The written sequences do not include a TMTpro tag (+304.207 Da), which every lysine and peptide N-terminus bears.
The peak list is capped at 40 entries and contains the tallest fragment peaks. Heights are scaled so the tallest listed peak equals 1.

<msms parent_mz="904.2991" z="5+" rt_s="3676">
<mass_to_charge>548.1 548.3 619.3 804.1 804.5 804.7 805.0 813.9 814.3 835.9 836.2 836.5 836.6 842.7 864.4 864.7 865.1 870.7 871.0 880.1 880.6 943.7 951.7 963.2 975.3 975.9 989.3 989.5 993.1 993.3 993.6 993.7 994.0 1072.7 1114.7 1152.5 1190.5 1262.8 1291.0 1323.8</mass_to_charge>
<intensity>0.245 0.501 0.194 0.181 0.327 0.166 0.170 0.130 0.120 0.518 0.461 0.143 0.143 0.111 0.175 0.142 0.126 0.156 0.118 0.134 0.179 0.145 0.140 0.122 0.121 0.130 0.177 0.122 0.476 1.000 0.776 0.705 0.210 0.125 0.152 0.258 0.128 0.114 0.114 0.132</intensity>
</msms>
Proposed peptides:
1. N[Deamidated]GFIQSLKDDPSQSANVLGEAQKLNDSQAPK: weak, 50%
2. NGFIQSLKDDPSQSAN[Deamidated]VLGEAQKLNDSQAPK: very weak, 10%
3. NGFIQ[Deamidated]SLKDDPSQSANVLGEAQKLNDSQAPK: very weak, 10%
4. NGFIQSLKDDPSQ[Deamidated]SANVLGEAQKLNDSQAPK: very weak, 5%
5. something unlisted: very weak, 25%
Too few site-determining ions to place the modification firmly.
Ions assigned for the first candidate:
  548.3 y2
  619.3 y3
  864.4 b10(2+)
  1262.8 b18(2+)
  1291.0 b19(2+)
  1114.7 b23(3+)
  1190.5 b25(3+)

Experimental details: Source species: Homo sapiens. The study identifies regulators of human primed-to-naïve pluripotent stem cell reprogramming using a genome-wide CRISPR screen. The mass spectrometry part uses qPLEX-RIME to compare chromatin-bound interactors of the PRC1.3 subunit PCGF3 in primed cells, primed cells after 48 hours in 5i/L/A reprogramming medium, naïve cells and primed cells lacking PCGF3/5, multiplexed with TMT 16-plex. Recorded for this sample: material: pluripotent stem cell chromatin; extract: anti-PCGF3+5 chromatin immunoprecipitation (RIME). Digestion was done with trypsin. Recorded with CID fragmentation (instrument: Orbitrap Fusion Lumos). Fragment tolerance: 0.5 m/z.